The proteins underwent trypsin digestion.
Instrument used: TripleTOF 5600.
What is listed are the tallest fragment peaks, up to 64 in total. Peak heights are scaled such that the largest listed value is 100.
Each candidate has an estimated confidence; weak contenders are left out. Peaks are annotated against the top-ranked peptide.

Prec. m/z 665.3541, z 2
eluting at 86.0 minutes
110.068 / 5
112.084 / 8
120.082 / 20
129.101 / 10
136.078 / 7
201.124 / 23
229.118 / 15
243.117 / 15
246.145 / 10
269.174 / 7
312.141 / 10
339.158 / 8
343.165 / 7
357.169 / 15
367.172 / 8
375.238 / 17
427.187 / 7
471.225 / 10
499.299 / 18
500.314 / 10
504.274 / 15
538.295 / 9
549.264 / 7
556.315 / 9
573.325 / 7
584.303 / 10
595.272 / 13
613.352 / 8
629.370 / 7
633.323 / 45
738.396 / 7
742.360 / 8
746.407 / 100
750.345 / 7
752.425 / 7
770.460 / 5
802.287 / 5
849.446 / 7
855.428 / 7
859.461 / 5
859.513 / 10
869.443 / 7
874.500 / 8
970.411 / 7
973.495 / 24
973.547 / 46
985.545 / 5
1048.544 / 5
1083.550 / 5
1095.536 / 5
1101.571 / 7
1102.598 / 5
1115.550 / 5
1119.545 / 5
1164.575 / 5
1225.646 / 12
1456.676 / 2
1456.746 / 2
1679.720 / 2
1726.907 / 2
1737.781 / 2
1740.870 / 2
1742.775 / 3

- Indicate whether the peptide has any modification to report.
  No modifications to list.

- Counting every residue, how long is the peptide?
  11 residues.

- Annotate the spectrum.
  375.238 is y3 | 504.274 is y4 | 633.323 is y5 | 746.407 is y6 | 973.547 is y8 | 1101.571 is y9 | 229.118 is b2 | 471.225 is b4 | 584.303 is b5 | 201.124 is a2

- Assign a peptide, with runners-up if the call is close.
  - DLQNIIEEISR, 0.99